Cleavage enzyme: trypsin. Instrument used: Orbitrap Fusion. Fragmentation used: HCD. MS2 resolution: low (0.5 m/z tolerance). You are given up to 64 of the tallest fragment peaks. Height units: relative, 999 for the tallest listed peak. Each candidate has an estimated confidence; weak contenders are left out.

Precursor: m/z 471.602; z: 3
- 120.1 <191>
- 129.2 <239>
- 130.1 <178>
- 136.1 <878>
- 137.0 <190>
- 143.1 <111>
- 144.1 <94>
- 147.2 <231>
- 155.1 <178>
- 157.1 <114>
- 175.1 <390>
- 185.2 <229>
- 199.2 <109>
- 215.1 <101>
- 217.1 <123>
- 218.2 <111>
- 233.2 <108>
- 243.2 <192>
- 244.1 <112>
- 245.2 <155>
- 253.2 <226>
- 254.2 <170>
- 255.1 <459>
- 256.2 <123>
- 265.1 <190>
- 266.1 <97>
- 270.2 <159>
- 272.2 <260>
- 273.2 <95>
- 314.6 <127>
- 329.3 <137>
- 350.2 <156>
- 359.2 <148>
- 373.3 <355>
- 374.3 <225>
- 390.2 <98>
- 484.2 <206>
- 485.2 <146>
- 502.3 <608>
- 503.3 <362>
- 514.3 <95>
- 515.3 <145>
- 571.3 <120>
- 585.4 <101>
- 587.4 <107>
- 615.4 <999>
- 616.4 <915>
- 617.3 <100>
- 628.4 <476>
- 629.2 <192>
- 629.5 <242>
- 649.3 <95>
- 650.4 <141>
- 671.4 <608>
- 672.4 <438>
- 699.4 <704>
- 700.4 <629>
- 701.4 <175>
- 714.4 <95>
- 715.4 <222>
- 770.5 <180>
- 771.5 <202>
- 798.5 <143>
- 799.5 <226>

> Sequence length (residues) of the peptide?
It contains 12 residues.

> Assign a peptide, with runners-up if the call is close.
LRPFNAVIETPR, high

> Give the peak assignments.
175.1,y1
272.2,y2
373.3,y3
502.3,y4
615.4,y5
714.4,y6
650.4,y11++
270.2,b2
514.3,b4
628.4,b5
699.4,b6
798.5,b7
571.3,b10++
255.1,y2-NH3
484.2,y4-H2O
253.2,b2-NH3
350.2,b6++ or b3-NH3
120.1,imm(F)
629.2,b5 isotope

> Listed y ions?
y1, y2, y3, y4, y5, y6 and y11.

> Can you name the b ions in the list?
b2, b4, b5, b6, b7 and b10.

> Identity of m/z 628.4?
You are looking at b5 at m/z 628.4, which corresponds to the first 5 residues (LRPFN), charge 1+.

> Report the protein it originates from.
Uncharacterized protein (AB1Y20_003826, A0AB34J611), residues 127 to 138 (shared; other genes: 5).